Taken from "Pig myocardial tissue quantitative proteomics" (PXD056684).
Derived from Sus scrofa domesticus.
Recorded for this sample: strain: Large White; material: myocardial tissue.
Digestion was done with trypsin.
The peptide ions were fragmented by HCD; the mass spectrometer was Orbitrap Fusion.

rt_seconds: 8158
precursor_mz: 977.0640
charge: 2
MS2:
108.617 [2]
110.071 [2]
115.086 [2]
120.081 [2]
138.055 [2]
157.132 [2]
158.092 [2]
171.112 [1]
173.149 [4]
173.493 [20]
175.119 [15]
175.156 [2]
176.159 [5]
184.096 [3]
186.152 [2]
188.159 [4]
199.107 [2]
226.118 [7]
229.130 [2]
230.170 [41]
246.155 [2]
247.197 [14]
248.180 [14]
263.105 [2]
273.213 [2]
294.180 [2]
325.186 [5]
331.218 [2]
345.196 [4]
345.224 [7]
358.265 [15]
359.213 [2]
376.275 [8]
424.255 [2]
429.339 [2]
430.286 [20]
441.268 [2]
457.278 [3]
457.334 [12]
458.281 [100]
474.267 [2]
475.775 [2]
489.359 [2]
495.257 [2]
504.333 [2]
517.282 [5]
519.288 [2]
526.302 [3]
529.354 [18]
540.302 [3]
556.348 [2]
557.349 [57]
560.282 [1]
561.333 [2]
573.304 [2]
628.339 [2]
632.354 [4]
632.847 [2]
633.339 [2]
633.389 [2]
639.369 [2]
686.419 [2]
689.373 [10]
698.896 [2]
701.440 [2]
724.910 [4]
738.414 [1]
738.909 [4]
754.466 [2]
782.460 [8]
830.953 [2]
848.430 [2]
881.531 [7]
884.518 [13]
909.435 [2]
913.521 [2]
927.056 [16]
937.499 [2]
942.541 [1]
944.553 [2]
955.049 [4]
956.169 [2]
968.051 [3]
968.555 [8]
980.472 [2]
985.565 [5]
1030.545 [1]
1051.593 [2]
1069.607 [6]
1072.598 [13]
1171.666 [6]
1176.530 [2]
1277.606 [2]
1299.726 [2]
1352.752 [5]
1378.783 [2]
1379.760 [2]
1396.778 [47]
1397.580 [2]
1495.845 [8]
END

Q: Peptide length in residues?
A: 15 residues long.

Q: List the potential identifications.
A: [+229.1629]-K[+100.0160]VPQVSTPTLVEVAR (0.90)

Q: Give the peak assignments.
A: b1 = 458.281, b2 = 557.349, y13 = 1396.778, intact tag = 230.170, a1 = 430.286, a2 = 529.354, y1 = 175.119, y10 = 1072.598, y8 = 884.518, b4 = 782.460, b6 = 968.555, y14 = 1495.845, y3 = 345.224, internal PQ = 226.118, b5 = 881.531, b7 = 1069.607, y11 = 1171.666, internal VPQ = 325.186, y9 = 985.565, b7-H2O^2 = 526.302, parent-H2O^2 = 968.051, internal PTLVE = 540.302, y13-NH3 = 1379.760, internal PTLVEV = 639.369, y4 = 474.267, internal LVEV = 441.268, y1-NH3 = 158.092, y12 = 1299.726, y2 = 246.155, internal TP = 199.107, y13^2 = 698.896, a4 = 754.466, y2-NH3 = 229.130, b7-H2O = 1051.593, y6 = 686.419, internal VPQV = 424.255, internal VA = 171.112

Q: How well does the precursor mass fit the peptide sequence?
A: Calculation gives m/z 977.0645, hence an error of -0.6 ppm.

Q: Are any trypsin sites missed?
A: Missed sites: 0.

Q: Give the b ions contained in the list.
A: b1, b2, b4, b5, b6 and b7.